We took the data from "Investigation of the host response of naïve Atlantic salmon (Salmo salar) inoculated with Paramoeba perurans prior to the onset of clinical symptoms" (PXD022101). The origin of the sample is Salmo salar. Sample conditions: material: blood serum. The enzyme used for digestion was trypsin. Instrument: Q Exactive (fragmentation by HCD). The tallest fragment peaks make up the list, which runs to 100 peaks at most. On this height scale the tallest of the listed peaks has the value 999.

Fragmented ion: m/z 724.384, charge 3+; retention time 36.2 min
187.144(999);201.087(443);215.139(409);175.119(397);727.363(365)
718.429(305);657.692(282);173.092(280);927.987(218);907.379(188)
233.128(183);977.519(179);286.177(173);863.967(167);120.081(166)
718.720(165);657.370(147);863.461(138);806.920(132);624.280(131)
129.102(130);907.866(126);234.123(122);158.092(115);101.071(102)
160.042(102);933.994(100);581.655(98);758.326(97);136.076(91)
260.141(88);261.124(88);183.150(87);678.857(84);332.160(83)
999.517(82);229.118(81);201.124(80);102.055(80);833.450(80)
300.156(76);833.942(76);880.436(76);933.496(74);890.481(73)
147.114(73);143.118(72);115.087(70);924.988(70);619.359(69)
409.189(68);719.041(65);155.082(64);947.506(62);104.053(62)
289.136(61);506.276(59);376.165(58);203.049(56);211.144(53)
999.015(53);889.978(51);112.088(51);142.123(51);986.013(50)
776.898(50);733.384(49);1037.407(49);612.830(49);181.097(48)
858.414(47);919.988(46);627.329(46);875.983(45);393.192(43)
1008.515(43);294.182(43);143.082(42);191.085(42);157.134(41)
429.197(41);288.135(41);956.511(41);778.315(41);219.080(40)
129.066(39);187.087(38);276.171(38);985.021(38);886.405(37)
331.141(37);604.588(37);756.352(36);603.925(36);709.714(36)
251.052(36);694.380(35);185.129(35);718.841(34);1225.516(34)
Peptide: AEVELC(cam)RPLRNDVLISMR
Estimated confidence: 99%
Also possible: -
Modified residues: carbamidomethylation on C6 | Elemental formula: C91H159N29O28S2 | Share of listed intensity explained: 44% | Order taken from the database: A1-E2, L5-R7, P8-R10
Assignments:
ion	m/z
immonium E	102.06
immonium M	104.05
immonium R-NH3	112.09
y1-NH3+	158.09
a2+	173.09
y1+	175.12
b2+	201.09
y2-NH3+	289.14
b3+	300.16
y3-NH3+	376.17
y3+	393.19
b4+	429.20
y4+	506.28
b10++	612.83
y5+	619.36
y11++	657.37
y16+++	657.69
y6+	718.43
b12++	727.36
b13++	776.90
y13-NH3++	806.92
y7+	833.45
b7+	858.41
y14-NH3++	863.46
y14-NH3++ isotope	863.97
b15++	889.98
b15++ isotope	890.48
b16-NH3++	924.99
y15-NH3++	927.99
b16++	933.50
b16++ isotope	933.99
y8+	947.51
y16-NH3++	977.52
b17++	999.02
b17++ isotope	999.52